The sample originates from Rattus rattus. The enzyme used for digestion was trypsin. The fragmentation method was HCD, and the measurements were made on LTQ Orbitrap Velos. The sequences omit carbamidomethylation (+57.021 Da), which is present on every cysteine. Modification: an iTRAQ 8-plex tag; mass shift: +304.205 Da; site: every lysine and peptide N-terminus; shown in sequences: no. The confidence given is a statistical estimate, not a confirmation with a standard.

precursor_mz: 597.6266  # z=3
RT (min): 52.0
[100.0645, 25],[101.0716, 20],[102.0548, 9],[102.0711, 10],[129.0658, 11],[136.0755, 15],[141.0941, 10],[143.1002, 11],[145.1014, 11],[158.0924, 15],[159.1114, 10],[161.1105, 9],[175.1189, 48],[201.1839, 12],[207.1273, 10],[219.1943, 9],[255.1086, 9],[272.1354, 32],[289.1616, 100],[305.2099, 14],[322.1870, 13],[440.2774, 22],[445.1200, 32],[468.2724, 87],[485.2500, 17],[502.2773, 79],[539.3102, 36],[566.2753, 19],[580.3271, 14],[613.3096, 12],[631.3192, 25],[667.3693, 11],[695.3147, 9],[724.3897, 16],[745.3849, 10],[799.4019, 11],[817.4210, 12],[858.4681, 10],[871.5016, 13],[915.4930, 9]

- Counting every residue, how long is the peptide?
  Peptide length = 13 residues.

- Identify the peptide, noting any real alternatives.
  YAQGADSVEPM(ox)FR
Reliability: 0.99

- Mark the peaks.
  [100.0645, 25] n/a,[101.0716, 20] immonium Q,[102.0548, 9] immonium E,[102.0711, 10] n/a,[129.0658, 11] n/a,[136.0755, 15] immonium Y,[141.0941, 10] n/a,[143.1002, 11] n/a,[145.1014, 11] n/a,[158.0924, 15] y1-NH3,[159.1114, 10] n/a,[161.1105, 9] n/a,[175.1189, 48] y1,[201.1839, 12] n/a,[207.1273, 10] n/a,[219.1943, 9] n/a,[255.1086, 9] n/a,[272.1354, 32] n/a,[289.1616, 100] n/a,[305.2099, 14] tag ion,[322.1870, 13] y2,[440.2774, 22] a1,[445.1200, 32] n/a,[468.2724, 87] b1,[485.2500, 17] n/a,[502.2773, 79] y4-CH4SO,[539.3102, 36] b2,[566.2753, 19] y4,[580.3271, 14] n/a,[613.3096, 12] n/a,[631.3192, 25] y5-CH4SO,[667.3693, 11] b3,[695.3147, 9] y5,[724.3897, 16] b4,[745.3849, 10] n/a,[799.4019, 11] n/a,[817.4210, 12] y7-CH4SO,[858.4681, 10] n/a,[871.5016, 13] n/a,[915.4930, 9] n/a

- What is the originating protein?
  Protein argonaute-2 (Ago2, Q9QZ81, Rattus norvegicus), residues 495 to 507; it is shared, with other genes numbering 4.

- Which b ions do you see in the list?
  b1, b2, b3 and b4.